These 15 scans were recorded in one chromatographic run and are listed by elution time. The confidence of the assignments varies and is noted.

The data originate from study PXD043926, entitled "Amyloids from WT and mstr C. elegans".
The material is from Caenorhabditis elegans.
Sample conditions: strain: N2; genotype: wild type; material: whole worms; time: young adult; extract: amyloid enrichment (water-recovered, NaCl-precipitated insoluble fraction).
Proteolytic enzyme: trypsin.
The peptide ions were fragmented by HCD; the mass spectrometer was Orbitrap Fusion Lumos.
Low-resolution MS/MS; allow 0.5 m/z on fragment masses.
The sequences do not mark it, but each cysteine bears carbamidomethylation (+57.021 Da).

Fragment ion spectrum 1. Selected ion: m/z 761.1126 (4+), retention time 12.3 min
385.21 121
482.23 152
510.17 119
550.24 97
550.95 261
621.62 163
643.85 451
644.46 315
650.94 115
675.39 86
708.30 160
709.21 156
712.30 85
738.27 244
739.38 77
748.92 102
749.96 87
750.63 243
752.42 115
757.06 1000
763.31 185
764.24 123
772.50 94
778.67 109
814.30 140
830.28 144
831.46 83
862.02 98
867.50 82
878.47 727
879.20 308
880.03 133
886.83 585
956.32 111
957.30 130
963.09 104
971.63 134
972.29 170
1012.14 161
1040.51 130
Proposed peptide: GGNRGPP(ox)GPRGPP(ox)GEAGPDGEGGRP(ox)GQAGQTR
Confidence: very low, 30%
Peak assignments: 385.21 b4 | 510.17 b11 2+ | 550.95 y11 2+ | 643.85 b14 2+ or y13 2+ | 708.30 b15 2+ | 763.31 b17-H2O 2+ | 772.50 b17 2+ | 778.67 y16 2+ or y24 3+ | 814.30 y17 2+ | 830.28 y8 | 831.46 y8 M+1 | 867.50 y27 3+ | 878.47 y18 2+ or b19 2+ | 886.83 y28 3+ | 971.63 b21 2+ | 1012.14 y21 2+ | 1040.51 y22 2+

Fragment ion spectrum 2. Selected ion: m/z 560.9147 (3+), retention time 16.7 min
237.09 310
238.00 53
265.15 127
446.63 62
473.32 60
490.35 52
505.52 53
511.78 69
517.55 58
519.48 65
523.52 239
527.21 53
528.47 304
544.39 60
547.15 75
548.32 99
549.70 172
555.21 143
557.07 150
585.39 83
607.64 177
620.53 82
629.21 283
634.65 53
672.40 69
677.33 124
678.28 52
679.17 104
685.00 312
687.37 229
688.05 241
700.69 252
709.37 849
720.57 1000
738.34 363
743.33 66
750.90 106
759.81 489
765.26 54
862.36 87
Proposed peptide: YTCSFCGKEAMK(carb)R
Confidence: low, 45%
Other candidates: YTCSFCGK(carb)EAMKR (very low, 20%)
These differ only in where the modification sits.
Peak assignments, taking the likeliest candidate: 237.09 a2 | 265.15 b2 | 511.78 y8 2+ | 548.32 y4 | 555.21 parent-H2O 3+ | 585.39 y9 2+ | 629.21 y10 2+ | 677.33 y5 | 678.28 y5 M+1 | 759.81 y12 2+ | 862.36 y7

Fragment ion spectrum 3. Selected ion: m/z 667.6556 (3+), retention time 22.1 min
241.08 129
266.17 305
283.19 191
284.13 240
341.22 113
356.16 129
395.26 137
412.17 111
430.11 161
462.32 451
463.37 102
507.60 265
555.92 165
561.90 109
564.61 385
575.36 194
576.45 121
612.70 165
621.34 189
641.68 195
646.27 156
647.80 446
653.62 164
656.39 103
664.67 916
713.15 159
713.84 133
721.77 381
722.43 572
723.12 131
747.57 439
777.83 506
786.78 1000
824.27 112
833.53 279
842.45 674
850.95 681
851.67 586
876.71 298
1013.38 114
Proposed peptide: EK(carb)EEDSLNHETAISSLR
Confidence: fairly high, 85%
Mods: carbamylation on K2
Share of listed intensity explained: 52%
Organism: Caenorhabditis elegans
Peak assignments: 283.19 b2-H2O | 284.13 b2-NH3 | 412.17 b3-H2O | 462.32 y4 | 463.37 y4 M+1 | 507.60 y9 2+ | 564.61 y10 2+ | 575.36 y5 | 646.27 y6 or a5 | 656.39 b5-H2O | 664.67 y12 2+ | 713.84 b12 2+ | 721.77 y13 2+ | 747.57 y7 | 786.78 y14 2+ | 850.95 y15 2+ | 876.71 y8

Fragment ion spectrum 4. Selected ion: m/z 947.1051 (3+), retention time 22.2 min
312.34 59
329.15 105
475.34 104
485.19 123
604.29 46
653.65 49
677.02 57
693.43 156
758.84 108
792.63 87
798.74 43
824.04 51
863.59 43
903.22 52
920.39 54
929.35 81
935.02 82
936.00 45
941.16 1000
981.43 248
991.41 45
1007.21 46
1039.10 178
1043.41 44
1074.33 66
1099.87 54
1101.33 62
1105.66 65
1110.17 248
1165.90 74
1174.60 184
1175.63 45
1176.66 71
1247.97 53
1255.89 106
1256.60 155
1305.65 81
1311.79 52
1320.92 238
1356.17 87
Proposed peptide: QAEYEAADARDQAN(deam)EANAQVSSLTSAK
Confidence: medium, 80%
Other candidates: QAEYEAADARDQ(deam)ANEANAQVSSLTSAK (very low, 15%)
These differ only in where the modification sits.
Organism: Caenorhabditis elegans
Peak assignments, taking the likeliest candidate: 329.15 b3 | 475.34 b9 2+ or b4-NH3 | 604.29 b5-NH3 | 653.65 y13 2+ | 693.43 y7 | 758.84 b14-H2O 2+ | 792.63 y8 | 941.16 parent-H2O 3+ | 981.43 y19 2+ | 1039.10 y20 2+ | 1105.66 y11 | 1110.17 y22 2+ | 1174.60 y23 2+ | 1176.66 y12 | 1255.89 y24 2+ | 1305.65 y13 | 1320.92 y25 2+ | 1356.17 y26 2+

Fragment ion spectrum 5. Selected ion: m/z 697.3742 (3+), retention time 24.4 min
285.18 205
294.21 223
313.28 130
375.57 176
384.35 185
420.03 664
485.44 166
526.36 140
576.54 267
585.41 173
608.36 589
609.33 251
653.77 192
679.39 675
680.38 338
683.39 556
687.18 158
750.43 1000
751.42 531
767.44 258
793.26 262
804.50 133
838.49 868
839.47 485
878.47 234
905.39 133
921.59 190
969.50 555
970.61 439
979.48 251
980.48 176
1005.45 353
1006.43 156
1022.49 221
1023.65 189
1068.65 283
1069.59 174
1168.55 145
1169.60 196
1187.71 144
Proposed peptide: AAGLKPTQAMVTK(carb)AAGQEFK
Confidence: fairly high, 90%
Mods: carbamylation on K13
Share of listed intensity explained: 73%
Organism: Caenorhabditis elegans
Peak assignments: 285.18 a4 | 294.21 y2 | 313.28 b4 | 384.35 b8 2+ | 420.03 b9 2+ | 485.44 b10 2+ | 576.54 b12-H2O 2+ | 585.41 b12 2+ | 608.36 y5 | 609.33 y5 M+1 | 679.39 y6 | 680.38 y6 M+1 | 750.43 y7 | 751.42 y7 M+1 | 767.44 b8 | 838.49 b9 | 839.47 b9 M+1 | 921.59 y8 | 969.50 b10 | 970.61 b10 M+1 | 1022.49 y9 | 1068.65 b11 | 1069.59 b11 M+1 | 1169.60 b12

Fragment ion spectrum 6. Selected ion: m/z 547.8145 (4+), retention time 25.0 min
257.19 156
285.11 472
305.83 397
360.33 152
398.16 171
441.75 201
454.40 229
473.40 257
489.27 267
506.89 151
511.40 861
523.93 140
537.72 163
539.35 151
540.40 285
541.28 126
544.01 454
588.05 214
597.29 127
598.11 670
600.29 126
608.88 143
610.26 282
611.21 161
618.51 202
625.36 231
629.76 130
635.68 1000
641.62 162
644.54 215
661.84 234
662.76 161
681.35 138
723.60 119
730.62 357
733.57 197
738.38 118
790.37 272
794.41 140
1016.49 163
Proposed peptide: FHINLLKKN(deam)GDIALHLNAR
Confidence: fairly high, 95%
Mods: deamidation on N9
Share of listed intensity explained: 51%
Organism: Caenorhabditis elegans
Peak assignments: 285.11 b2 | 305.83 y5 2+ | 398.16 b3 | 441.75 y12 3+ | 454.40 y8 2+ | 473.40 y4 | 540.40 y10 2+ | 598.11 y11 2+ | 610.26 y5 | 625.36 b5 | 635.68 y17 3+ | 641.62 b11 2+ | 661.84 y12 2+ | 681.35 y18 3+ | 733.57 b13 2+ | 738.38 b6 | 794.41 y7

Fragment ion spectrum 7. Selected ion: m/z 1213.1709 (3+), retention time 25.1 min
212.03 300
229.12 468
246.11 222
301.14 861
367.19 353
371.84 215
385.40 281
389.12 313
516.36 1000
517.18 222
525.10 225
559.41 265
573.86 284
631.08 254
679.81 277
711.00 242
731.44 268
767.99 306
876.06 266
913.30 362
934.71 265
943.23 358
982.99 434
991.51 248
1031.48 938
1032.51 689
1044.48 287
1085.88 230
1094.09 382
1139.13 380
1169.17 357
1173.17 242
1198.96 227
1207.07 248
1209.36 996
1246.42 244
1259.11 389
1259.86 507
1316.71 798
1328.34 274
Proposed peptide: NNCSTIDNSLTACCCDSNECIDPTYNRVPGK isolated at M+2
Confidence: fairly high, 90%
Mods: only the fixed ones
Share of listed intensity explained: 43%
Peak assignments: 212.03 b2-NH3 | 229.12 b2 | 301.14 y3 | 389.12 b3 | 516.36 y9 2+ | 573.86 y10 2+ | 982.99 y25 3+ | 1031.48 y9 | 1032.51 y9 M+1 | 1044.48 b18 2+ | 1173.17 y19 2+ | 1259.11 y21 2+ | 1259.86 y11

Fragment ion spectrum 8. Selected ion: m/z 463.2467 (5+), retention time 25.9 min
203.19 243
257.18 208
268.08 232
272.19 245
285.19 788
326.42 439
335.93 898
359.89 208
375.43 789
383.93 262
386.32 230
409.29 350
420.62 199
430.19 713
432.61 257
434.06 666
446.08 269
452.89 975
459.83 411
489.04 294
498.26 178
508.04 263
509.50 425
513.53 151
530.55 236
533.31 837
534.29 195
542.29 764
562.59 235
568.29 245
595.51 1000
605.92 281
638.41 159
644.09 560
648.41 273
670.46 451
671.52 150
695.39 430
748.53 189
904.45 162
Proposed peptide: FHVNLLRKN(deam)GDISFHFNPR
Confidence: fairly high, 95%
Mods: deamidation on N9
Share of listed intensity explained: 67%
Organism: Caenorhabditis elegans
Peak assignments: 257.18 a2 | 272.19 y2 | 285.19 b2 | 335.93 y5 2+ | 375.43 b9 3+ | 386.32 y3 | 409.29 y6 2+ | 432.61 b11 3+ | 452.89 y7 2+ | 459.83 parent-H2O 5+ | 498.26 b4 | 509.50 y8 2+ | 530.55 y13 3+ | 533.31 y4 | 534.29 y4 M+1 | 562.59 b9 2+ | 568.29 y14 3+ | 595.51 y10 2+ | 605.92 y15 3+ | 644.09 y16 3+ or y11-H2O 2+ | 648.41 b11 2+ | 670.46 y5 | 671.52 y5 M+1 | 748.53 b13 2+ | 904.45 y7

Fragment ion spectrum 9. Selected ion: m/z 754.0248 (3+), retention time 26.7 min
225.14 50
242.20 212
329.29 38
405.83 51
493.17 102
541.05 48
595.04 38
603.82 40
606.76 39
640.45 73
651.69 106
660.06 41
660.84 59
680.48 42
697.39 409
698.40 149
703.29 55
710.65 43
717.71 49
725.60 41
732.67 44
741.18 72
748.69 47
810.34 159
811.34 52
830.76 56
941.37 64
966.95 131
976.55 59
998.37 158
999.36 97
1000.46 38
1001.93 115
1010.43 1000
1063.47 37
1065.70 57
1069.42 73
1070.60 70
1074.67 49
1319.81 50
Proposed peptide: LQSGTN(deam)RFASQAGMIGFGTCR
Confidence: medium, 65%
Other candidates: LQSGTNR(cit)FASQAGMIGFGTCR (very low, 20%)
These differ only in where the modification sits.
Organism: Caenorhabditis elegans
Peak assignments, taking the likeliest candidate: 225.14 b2-NH3 | 242.20 b2 | 329.29 b3 | 405.83 y7 2+ | 493.17 y4 | 640.45 y5 | 651.69 b13-H2O 2+ or b13-NH3 2+ | 697.39 y6 | 698.40 y6 M+1 | 810.34 y7 | 811.34 y7 M+1 | 941.37 y8 | 976.55 b9 | 998.37 y9 | 999.36 y9 M+1 | 1001.93 y19-NH3 2+ | 1010.43 y19 2+ | 1063.47 b10 | 1069.42 y10 | 1319.81 b13

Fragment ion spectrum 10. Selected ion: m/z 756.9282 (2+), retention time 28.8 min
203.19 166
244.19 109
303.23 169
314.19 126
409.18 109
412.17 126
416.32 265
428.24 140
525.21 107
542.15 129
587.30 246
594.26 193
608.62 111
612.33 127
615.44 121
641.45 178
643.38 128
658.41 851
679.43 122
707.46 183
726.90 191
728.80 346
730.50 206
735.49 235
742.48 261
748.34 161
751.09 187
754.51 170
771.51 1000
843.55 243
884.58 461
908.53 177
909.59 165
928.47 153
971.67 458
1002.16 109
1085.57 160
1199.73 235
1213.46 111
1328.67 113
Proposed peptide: LAENNSIIAK(carb)LQR
Confidence: fairly high, 90%
Mods: carbamylation on K10
Share of listed intensity explained: 61%
Organism: Caenorhabditis elegans
Peak assignments: 303.23 y2 | 314.19 b3 | 416.32 y3 | 428.24 b4 | 525.21 b5-NH3 | 542.15 b5 | 587.30 y4 | 612.33 b6-NH3 | 641.45 y5-NH3 | 658.41 y5 | 742.48 b7 | 754.51 y6-NH3 | 771.51 y6 | 884.58 y7 | 908.53 b9-H2O | 971.67 y8 | 1085.57 y9 | 1199.73 y10 | 1328.67 y11

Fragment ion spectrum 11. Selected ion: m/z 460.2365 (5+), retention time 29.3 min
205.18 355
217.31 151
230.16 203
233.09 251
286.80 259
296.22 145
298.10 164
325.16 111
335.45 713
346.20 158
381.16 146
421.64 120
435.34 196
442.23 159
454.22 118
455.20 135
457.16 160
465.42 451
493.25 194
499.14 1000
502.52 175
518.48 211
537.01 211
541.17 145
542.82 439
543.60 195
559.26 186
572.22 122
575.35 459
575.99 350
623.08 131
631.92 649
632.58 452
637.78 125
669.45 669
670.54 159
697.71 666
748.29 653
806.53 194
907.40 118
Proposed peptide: ESLNN(deam)LMTMLNKTHPHFIR
Confidence: low, 50%
Other candidates: ESLN(deam)NLMTMLNKTHPHFIR (very low, 35%); ESLNNLMTMLN(deam)KTHPHFIR (very low, 10%)
These differ only in where the modification sits.
Organism: Caenorhabditis elegans
Peak assignments, taking the likeliest candidate: 217.31 b2 | 286.80 y4 2+ | 335.45 y5 2+ | 435.34 y3 | 465.42 y11 3+ | 499.14 y12 3+ | 518.48 b9 2+ or y8 2+ | 542.82 y13 3+ | 559.26 b5 | 572.22 y4 | 623.08 b11-H2O 2+ or y10-H2O 2+ | 631.92 y10 2+ or b11 2+ | 669.45 y5 | 670.54 y5 M+1 | 697.71 y11 2+ | 748.29 y12 2+ | 806.53 y6 | 907.40 y7

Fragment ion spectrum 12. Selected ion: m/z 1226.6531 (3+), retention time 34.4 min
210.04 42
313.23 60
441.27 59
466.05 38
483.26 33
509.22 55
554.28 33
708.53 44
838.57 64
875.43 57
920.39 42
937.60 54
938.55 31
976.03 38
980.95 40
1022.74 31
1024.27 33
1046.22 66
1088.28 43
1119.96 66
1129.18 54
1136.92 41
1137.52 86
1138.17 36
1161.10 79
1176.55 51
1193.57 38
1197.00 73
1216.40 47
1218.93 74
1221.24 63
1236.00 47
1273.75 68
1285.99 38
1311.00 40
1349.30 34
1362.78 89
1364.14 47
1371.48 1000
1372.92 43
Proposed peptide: AQIQIGNIVPVGTLPEGTTICNVENKSGDRGVIAR isolated at M+1
Confidence: medium, 80%
Other candidates: AQIQIGNIVPVGTLPEGTTICNVEN(deam)KSGDRGVIAR (very low, 5%)
Deamidation and a 13C precursor both add about 1 Da.
Organism: Caenorhabditis elegans
Peak assignments, taking the likeliest candidate: 313.23 b3 | 441.27 b4 | 466.05 y9 2+ | 554.28 b5 | 838.57 b8 | 937.60 b9 | 938.55 b9 M+1 | 1024.27 y19 2+ | 1137.52 y21 2+ | 1193.57 y22 2+ | 1273.75 b13-H2O

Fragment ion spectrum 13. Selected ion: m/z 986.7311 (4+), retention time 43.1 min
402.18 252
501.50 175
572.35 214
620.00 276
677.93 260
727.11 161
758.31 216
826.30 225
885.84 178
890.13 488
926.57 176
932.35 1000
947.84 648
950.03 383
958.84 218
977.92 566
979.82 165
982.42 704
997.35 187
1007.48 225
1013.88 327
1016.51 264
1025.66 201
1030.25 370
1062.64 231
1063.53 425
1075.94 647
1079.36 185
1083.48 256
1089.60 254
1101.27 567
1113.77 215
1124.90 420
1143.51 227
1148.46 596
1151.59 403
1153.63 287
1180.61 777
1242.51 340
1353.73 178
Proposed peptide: FAWSNLWGGREYGLQFHDTYFEPAPEVTEALRR isolated at M+1
Confidence: fairly high, 85%
Mods: none
Share of listed intensity explained: 40%
Organism: Caenorhabditis elegans
Peak assignments: 620.00 y11 2+ | 677.93 y17 3+ | 826.30 y21 3+ or y7-H2O | 890.13 y15 2+ | 947.84 y16 2+ | 958.84 b24 3+ | 1013.88 y26 3+ | 1025.66 b17 2+ | 1075.94 y27 3+ | 1083.48 b18 2+ | 1089.60 y18 2+ | 1151.59 y29 3+ | 1153.63 y19 2+ | 1180.61 y30 3+ | 1242.51 y31 3+

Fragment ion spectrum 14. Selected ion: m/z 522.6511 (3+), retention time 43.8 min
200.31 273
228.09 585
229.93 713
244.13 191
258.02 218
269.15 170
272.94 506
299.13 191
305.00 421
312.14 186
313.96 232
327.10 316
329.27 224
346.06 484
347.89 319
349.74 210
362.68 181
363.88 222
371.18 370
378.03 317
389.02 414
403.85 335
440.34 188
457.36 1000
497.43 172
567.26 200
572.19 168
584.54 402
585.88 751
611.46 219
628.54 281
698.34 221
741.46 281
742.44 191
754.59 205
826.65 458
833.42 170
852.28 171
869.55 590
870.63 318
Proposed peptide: NLVSGILGAIK(carb)PVNK
Confidence: fairly high, 90%
Mods: carbamylation on K11
Share of listed intensity explained: 43%
Organism: Caenorhabditis elegans
Peak assignments: 200.31 a2 | 228.09 b2 | 244.13 y2-NH3 | 299.13 a3 | 327.10 b3 | 378.03 b8 2+ | 440.34 y4-NH3 | 457.36 y4 | 567.26 b6-NH3 | 584.54 b6 | 611.46 y5-NH3 or y12-H2O 2+ | 628.54 y5 | 741.46 y6 | 754.59 b8 | 869.55 y8 | 870.63 y8 M+1

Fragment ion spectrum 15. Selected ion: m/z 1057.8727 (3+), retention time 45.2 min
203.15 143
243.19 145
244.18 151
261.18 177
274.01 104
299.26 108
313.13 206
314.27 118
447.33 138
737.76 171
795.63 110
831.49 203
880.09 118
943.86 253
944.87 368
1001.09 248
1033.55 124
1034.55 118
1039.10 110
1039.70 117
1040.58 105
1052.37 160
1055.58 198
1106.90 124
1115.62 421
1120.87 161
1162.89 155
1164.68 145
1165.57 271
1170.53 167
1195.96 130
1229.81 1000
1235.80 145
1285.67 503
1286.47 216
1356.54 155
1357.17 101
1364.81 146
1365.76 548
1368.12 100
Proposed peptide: FASYAHRLSPDEVN(deam)GLQIGGDVEITGIQLA
Confidence: very low, 35%
Peak assignments: 203.15 y2 | 313.13 y3-H2O | 737.76 b13 2+ or b21-H2O 3+ | 880.09 b16 2+ | 1033.55 b9 | 1115.62 y11 | 1164.68 b22 2+ | 1285.67 y13 | 1286.47 y13 M+1 | 1356.54 b12-H2O or b26-NH3 2+ | 1364.81 b26 2+